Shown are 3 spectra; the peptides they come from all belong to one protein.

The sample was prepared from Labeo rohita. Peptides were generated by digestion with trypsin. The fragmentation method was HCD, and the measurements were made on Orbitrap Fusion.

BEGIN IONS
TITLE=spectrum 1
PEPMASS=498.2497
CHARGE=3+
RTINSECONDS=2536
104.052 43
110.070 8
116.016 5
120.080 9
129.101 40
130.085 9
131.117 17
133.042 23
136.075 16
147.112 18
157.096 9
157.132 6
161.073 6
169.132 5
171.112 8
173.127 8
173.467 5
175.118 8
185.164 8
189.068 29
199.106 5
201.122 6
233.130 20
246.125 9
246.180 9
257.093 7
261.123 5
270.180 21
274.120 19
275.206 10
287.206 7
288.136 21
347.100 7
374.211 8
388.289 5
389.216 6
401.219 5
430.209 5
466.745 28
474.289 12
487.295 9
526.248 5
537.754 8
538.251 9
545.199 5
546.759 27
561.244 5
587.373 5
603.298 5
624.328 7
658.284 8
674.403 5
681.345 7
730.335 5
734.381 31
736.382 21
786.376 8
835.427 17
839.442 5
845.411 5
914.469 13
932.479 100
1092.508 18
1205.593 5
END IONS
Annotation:
immonium M 104.052
y1-H2O 129.101
y1-NH3 130.085
immonium C(cam) 133.042
y1 147.112
internal GV 157.096
a2 161.073
internal PT-CO 171.112
b2 189.068
internal PT 199.106
internal LC(cam)-CO 246.125
internal GVL 270.180
internal LC(cam) 274.120
y2 275.206
b3 288.136
internal GC(cam)E 347.100
y3 388.289
b4 401.219
internal GVLC(cam) 430.209
y8²⁺ 466.745
y9-H2O²⁺ 537.754
y9-NH3²⁺ 538.251
internal PTGC(cam)E 545.199
y9²⁺ 546.759
b5 561.244
y10²⁺ 603.298
internal PTGC(cam)EL 658.284
y12²⁺ 681.345
y6 734.381
y7 835.427
y8-H2O 914.469
y8 932.479
y9 1092.508
y10 1205.593
Candidates, best first:
1. MGVLC(cam)PTGC(cam)ELKK [99%]

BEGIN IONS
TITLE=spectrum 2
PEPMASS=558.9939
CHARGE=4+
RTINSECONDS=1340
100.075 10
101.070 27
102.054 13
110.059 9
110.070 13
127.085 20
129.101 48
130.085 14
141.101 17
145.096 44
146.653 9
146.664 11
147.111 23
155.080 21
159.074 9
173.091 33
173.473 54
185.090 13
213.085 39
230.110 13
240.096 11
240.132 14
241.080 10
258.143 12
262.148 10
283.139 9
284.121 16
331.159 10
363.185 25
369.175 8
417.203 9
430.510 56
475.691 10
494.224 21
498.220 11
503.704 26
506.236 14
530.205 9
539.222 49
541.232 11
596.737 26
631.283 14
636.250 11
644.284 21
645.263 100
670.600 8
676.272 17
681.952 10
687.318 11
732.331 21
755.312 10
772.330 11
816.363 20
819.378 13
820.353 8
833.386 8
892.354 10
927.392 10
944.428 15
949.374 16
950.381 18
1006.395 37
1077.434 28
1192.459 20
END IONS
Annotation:
immonium Q 101.070
immonium E 102.054
immonium H 110.070
y1-H2O 129.101
y1-NH3 130.085
a2 145.096
y1 147.111
b2-H2O 155.080
b2 173.091
internal PD-CO 185.090
internal PD 213.085
internal TQ 230.110
y2-H2O 258.143
b3-H2O 283.139
b3-NH3 284.121
y3 363.185
y12³⁺ 430.510
y4 494.224
y9²⁺ 503.704
y10²⁺ 539.222
y19⁴⁺ 541.232
y11²⁺ 596.737
y5 631.283
y12-H2O²⁺ 636.250
y12²⁺ 645.263
b6 687.318
y6 732.331
b7 816.363
y7 892.354
b8-NH3 927.392
b8 944.428
y8 949.374
y8+i 950.381
y9 1006.395
y10 1077.434
y11 1192.459
Candidates, best first:
1. ATQEKEEQPDAGGC(cam)THMSEK [99%]

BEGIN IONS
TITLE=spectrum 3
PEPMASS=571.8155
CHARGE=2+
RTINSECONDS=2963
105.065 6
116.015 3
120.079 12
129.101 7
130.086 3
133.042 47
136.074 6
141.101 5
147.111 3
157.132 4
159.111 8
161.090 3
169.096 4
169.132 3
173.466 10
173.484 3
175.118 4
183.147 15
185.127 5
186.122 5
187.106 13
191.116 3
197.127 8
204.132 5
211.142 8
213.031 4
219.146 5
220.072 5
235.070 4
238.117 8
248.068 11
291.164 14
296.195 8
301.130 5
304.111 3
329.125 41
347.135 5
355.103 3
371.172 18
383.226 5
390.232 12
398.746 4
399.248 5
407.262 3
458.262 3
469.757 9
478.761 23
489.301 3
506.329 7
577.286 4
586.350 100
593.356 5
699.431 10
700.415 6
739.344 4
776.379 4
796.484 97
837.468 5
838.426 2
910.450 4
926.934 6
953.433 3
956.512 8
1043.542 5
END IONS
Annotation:
y1-H2O 129.101
y1-NH3 130.086
immonium C(cam) 133.042
y1 147.111
a2 159.111
b2-H2O 169.096
internal PV-CO 169.132
internal PI-CO 183.147
y2-H2O 186.122
b2 187.106
internal PV 197.127
y2 204.132
internal PI 211.142
internal SC(cam)-CO 220.072
internal SC(cam) 248.068
y3 291.164
internal PVV 296.195
b3-H2O 329.125
b3 347.135
internal C(cam)PI 371.172
internal PVVS 383.226
y4 390.232
y8²⁺ 398.746
internal PIPV 407.262
y9-H2O²⁺ 469.757
y9²⁺ 478.761
y5 489.301
internal PIPVV 506.329
y6 586.350
internal PIPVVS 593.356
y7 699.431
y8 796.484
y9 956.512
y10 1043.542
Candidates, best first:
1. VSC(cam)PIPVVSGK [99%]

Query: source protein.
Fibrinogen beta chain (H4Q32_005524, A0ABQ8N0V5).

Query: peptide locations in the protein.
ATQEKEEQPDAGGCTHMSEK (74-93), MGVLCPTGCELKK (94-106), VSCPIPVVSGK (221-231).

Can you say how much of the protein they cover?
The covered part amounts to 44 of 481 residues (9%).